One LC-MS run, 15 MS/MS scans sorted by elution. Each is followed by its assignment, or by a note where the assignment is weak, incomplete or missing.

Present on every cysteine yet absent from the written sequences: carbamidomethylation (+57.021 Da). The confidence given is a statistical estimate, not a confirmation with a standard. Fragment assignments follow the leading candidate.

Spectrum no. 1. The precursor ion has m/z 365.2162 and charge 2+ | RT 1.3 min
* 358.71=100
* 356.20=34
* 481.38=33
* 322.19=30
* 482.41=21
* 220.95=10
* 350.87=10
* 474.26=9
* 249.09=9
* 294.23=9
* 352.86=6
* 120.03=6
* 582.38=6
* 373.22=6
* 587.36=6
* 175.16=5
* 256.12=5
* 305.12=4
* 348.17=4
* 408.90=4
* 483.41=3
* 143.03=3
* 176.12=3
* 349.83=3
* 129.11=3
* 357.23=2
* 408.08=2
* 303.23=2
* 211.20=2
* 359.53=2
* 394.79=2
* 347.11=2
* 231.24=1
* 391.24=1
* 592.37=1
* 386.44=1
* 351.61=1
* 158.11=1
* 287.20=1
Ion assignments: y1 at 175.16, y3 at 373.22, y4 at 474.26, y5 at 587.36, y5++ at 294.23, b2 at 143.03, b3 at 256.12, precursor-H2O++ at 356.20
Best candidate: AAITPTR
Conf.: tentative

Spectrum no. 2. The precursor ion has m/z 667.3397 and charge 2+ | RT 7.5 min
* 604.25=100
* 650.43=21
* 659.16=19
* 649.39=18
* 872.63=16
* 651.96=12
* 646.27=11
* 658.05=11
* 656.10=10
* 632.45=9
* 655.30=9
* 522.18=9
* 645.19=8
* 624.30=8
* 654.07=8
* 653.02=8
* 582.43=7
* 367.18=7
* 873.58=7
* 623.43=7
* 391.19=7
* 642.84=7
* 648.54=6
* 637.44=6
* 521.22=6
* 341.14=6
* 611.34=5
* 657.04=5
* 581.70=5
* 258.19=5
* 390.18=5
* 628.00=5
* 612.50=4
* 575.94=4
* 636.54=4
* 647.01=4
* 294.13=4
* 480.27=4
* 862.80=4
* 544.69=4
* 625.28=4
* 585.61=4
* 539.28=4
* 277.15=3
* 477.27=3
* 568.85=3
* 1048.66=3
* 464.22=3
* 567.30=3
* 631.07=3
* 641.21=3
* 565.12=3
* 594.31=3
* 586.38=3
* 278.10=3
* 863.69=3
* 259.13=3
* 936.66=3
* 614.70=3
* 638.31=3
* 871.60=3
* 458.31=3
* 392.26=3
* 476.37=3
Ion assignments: none made
Best candidate: unknown

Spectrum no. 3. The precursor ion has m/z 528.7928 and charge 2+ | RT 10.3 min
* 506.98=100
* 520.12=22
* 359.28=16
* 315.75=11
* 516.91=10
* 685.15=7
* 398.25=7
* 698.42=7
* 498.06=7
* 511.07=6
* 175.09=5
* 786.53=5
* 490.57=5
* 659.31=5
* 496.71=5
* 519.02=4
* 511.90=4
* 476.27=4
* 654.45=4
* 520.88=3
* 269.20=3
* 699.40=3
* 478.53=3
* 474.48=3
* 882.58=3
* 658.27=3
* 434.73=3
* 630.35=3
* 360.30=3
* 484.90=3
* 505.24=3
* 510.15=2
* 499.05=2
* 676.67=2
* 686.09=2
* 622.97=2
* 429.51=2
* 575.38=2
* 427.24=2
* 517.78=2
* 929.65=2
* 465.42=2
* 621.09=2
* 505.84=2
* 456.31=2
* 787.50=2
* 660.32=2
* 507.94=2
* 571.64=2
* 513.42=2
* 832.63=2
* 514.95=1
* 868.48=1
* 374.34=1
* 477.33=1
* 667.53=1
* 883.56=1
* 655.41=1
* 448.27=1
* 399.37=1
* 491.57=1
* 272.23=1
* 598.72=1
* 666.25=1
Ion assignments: y1 at 175.09, y3 at 359.28, y5 at 630.35, y5++ at 315.75, y8++ at 478.53, b4 at 427.24, b6 at 698.42, b8 at 882.58, precursor-H2O++ at 520.12, y3 M+1 at 360.30, b6 M+1 at 699.40, b8 M+1 at 883.56
Best candidate: TPLDRDALR
Conf.: fair

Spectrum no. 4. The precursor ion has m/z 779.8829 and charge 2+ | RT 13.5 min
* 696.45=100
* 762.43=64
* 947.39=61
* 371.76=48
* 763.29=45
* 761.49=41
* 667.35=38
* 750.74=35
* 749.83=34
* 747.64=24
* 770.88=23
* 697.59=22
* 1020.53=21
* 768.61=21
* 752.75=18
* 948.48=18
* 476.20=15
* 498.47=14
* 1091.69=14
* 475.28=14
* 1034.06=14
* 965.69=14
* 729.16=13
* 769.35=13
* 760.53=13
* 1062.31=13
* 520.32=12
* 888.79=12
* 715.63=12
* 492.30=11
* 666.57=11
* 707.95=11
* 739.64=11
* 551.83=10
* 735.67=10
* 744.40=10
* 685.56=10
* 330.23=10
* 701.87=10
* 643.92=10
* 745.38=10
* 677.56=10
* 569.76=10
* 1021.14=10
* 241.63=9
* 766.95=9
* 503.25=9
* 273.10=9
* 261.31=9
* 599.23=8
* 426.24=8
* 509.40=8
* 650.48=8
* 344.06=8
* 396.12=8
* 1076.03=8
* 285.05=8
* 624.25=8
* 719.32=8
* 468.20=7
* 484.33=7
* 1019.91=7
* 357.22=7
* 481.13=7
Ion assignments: none made
Best candidate: no peptide assigned

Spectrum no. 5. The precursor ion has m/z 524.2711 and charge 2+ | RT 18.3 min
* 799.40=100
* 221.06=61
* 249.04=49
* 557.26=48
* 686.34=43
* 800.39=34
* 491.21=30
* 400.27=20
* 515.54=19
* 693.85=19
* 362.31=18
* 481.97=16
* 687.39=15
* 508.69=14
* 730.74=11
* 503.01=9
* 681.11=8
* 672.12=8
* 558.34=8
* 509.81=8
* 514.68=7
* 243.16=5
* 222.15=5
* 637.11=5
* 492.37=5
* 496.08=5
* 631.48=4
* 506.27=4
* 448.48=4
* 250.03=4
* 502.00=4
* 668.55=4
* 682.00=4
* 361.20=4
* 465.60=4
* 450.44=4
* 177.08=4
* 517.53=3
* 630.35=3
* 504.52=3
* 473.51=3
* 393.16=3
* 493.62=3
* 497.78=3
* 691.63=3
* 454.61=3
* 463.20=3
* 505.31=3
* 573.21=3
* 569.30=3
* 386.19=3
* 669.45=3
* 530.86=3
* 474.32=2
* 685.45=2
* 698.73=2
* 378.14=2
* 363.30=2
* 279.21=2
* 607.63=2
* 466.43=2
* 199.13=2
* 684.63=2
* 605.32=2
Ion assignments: y5 at 557.26, y6 at 686.34, y7 at 799.40, y7++ at 400.27, b2 at 249.04, b3 at 362.31, b4 at 491.21, b6 at 685.45, a2 at 221.06, precursor-H2O++ at 515.54, b4 M+1 at 492.37, y5 M+1 at 558.34, y6 M+1 at 687.39, y7 M+1 at 800.39
Best candidate: TFIEPPSEK
Conf.: good

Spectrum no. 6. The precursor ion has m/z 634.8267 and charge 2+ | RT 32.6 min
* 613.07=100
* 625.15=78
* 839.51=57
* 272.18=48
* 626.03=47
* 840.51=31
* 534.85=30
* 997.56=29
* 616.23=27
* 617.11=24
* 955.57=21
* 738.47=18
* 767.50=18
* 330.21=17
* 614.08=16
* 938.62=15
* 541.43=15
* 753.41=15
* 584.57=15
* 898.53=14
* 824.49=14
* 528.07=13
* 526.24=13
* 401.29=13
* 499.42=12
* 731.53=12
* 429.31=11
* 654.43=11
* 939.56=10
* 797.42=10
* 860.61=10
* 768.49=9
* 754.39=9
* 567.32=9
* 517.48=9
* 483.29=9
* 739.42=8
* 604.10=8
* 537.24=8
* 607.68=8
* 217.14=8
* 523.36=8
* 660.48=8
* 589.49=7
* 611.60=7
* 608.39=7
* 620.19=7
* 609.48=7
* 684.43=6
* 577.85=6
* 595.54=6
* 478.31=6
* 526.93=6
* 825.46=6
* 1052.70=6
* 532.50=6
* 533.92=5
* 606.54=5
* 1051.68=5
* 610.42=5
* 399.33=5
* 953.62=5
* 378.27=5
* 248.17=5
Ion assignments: y2 at 272.18, y7++ at 401.29, y8 at 898.53, y9 at 955.57, y9++ at 478.31, y10++ at 534.85, b10 at 997.56, y4-NH3 at 483.29, y10-NH3 at 1051.68
Best candidate: SLIGPDGEIDPR
Conf.: fair

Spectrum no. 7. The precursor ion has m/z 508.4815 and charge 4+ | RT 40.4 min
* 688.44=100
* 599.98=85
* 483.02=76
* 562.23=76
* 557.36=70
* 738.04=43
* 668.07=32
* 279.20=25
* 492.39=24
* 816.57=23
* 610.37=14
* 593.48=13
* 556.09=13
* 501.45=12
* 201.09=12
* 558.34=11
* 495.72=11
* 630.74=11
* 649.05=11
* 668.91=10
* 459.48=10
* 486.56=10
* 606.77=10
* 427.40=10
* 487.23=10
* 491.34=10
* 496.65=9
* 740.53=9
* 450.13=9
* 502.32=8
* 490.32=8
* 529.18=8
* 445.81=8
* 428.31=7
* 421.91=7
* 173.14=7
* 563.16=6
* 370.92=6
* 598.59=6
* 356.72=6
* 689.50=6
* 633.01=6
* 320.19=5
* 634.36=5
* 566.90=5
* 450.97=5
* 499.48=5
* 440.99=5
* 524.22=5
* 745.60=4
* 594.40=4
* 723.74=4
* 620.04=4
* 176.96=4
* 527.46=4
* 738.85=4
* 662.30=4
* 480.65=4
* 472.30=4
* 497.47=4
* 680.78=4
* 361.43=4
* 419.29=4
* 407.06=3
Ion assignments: none made
Best candidate: unassigned

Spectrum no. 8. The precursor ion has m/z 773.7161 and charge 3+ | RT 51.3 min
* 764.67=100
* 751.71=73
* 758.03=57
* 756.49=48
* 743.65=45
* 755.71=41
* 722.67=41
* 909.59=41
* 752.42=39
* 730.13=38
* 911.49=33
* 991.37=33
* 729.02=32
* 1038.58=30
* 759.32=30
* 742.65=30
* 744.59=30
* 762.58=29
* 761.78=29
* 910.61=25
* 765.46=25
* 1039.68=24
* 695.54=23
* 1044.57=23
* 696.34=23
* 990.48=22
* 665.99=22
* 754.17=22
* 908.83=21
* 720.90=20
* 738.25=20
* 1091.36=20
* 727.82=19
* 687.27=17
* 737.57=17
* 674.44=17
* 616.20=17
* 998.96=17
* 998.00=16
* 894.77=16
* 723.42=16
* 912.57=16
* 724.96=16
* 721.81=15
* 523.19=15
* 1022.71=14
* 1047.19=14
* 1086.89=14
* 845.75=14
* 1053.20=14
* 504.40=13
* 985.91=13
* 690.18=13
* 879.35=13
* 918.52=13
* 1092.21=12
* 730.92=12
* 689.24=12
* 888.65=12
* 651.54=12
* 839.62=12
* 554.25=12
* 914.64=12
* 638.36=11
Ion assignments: none made
Best candidate: unassigned

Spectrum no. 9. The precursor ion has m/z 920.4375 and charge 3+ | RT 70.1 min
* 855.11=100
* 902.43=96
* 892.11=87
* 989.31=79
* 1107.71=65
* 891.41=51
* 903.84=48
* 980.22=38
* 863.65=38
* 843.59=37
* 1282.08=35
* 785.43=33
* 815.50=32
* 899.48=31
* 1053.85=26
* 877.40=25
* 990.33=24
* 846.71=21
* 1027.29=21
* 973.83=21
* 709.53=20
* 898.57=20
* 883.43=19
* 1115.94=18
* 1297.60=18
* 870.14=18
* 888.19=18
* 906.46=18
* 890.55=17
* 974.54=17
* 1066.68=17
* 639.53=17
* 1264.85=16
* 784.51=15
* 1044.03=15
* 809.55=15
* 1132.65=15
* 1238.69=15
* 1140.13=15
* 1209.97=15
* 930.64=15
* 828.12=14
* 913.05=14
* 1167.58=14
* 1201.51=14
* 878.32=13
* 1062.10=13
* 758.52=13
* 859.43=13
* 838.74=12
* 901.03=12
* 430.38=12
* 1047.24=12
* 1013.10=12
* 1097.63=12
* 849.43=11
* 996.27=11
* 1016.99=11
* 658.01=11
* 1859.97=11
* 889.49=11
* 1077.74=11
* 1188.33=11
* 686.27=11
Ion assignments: none made
Best candidate: no reliable match

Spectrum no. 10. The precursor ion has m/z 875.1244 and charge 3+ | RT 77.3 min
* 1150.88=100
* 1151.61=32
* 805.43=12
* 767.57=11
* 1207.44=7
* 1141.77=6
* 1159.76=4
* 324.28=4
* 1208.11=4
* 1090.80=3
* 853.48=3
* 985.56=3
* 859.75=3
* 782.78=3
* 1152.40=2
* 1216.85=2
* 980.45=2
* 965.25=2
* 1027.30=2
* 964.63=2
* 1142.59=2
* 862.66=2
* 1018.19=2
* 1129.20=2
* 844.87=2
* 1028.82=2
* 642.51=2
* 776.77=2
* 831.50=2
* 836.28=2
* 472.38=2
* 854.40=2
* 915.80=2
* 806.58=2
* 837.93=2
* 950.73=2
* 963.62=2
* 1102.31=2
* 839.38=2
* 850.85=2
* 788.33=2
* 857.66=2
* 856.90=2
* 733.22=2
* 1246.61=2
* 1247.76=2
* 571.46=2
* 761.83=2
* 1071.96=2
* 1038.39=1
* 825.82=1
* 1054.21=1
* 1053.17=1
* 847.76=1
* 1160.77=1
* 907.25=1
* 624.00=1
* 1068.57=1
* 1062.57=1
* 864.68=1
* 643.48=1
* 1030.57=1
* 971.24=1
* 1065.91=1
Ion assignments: none made
Best candidate: no confident match

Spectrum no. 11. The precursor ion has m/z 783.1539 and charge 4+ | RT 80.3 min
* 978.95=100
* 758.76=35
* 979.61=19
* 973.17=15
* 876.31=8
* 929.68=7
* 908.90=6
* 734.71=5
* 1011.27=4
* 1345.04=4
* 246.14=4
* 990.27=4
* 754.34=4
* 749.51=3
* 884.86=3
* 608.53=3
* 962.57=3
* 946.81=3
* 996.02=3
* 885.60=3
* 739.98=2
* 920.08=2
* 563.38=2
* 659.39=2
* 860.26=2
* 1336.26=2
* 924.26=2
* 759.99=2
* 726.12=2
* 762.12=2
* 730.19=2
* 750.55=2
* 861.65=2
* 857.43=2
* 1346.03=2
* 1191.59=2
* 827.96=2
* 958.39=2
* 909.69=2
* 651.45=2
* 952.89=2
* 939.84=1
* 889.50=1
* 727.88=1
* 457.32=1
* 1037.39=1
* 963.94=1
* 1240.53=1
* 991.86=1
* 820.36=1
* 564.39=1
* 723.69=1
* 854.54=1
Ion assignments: y2 at 246.14, y5 at 563.38, y6 at 749.51, y10++ at 608.53, y25+++ at 978.95, y5 M+1 at 564.39, y6 M+1 at 750.55
Best candidate: VPPLAAYAEQLVTHWHTPQQLWTTDAR
Conf.: good

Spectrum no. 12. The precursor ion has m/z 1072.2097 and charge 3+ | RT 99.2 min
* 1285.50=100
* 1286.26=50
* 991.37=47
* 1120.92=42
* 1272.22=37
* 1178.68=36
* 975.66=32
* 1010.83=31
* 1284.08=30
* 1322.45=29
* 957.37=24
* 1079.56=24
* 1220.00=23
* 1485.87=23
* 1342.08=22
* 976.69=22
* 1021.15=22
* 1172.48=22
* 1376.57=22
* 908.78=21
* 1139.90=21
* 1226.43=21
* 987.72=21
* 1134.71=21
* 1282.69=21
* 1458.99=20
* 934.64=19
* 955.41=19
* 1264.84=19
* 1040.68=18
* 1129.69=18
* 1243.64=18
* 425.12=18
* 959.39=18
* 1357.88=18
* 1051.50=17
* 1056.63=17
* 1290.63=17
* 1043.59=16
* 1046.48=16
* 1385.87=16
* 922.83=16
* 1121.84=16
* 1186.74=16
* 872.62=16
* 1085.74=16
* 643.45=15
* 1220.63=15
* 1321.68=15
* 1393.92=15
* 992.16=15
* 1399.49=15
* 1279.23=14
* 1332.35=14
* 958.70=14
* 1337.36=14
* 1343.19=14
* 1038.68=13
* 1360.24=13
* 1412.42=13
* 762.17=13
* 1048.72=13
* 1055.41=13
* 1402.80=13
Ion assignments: y8 at 872.62, y17++ at 908.78, y21++ at 1120.92, b9 at 975.66, b13 at 1399.49, b24++ at 1285.50, b25++ at 1342.08, y10-H2O at 1040.68, y12-H2O at 1282.69, b10-NH3 at 1055.41, y9 or y18++ at 959.39, b9 M+1 at 976.69
Best candidate: TLSGQYDPLPPETSPEMAEIVSLLLSSDPK
Conf.: speculative

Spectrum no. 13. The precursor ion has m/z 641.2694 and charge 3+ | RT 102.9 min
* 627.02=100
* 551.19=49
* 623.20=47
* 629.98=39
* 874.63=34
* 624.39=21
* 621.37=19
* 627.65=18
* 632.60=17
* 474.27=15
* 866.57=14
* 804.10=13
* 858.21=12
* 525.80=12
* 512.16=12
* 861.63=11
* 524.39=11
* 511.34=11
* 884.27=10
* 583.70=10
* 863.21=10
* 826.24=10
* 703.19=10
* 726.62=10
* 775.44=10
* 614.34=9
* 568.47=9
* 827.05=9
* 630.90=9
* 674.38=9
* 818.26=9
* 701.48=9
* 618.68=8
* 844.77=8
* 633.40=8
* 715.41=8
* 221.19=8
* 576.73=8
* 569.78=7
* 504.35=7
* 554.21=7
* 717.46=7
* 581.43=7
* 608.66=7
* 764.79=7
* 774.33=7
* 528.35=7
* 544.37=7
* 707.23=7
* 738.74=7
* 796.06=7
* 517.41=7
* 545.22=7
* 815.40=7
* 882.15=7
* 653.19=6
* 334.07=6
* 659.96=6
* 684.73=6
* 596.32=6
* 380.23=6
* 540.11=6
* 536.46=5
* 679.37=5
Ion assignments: none made
Best candidate: no peptide assigned

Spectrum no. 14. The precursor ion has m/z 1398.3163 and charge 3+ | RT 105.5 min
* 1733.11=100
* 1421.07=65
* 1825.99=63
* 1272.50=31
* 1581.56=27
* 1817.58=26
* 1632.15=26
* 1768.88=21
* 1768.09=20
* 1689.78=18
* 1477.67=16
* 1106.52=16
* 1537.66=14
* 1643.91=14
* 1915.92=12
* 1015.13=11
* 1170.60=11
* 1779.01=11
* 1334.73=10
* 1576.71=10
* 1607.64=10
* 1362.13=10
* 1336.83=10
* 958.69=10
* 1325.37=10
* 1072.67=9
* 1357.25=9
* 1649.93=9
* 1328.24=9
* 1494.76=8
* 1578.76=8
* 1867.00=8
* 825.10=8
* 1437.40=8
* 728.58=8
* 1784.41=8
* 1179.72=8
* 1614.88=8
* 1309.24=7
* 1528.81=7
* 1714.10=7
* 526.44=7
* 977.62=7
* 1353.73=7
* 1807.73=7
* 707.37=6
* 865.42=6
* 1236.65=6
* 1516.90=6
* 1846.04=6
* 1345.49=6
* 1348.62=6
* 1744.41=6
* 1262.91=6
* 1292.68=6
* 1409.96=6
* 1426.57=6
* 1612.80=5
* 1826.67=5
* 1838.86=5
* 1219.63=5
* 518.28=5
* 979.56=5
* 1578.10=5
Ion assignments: none made
Best candidate: unassigned

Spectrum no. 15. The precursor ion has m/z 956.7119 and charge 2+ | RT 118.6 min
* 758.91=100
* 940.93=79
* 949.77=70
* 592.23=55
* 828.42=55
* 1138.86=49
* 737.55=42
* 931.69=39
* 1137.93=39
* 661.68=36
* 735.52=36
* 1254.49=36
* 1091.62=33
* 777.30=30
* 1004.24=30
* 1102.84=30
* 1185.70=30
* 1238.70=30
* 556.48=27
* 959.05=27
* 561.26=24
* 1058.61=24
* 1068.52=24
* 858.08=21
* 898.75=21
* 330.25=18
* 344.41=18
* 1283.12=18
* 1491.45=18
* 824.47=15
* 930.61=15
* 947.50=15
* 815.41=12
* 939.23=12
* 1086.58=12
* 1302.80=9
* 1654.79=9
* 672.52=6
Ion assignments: none made
Best candidate: none found

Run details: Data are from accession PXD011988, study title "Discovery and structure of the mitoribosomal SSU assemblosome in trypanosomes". The origin of the sample is Trypanosoma brucei brucei TREU927. Sample details: strain: TREU927; material: affinity-purified mitoribosomal small subunit assembly intermediate. The enzyme used for digestion was trypsin. Note that the instrument was LTQ Orbitrap Elite. MS2 resolution: low (0.5 m/z tolerance).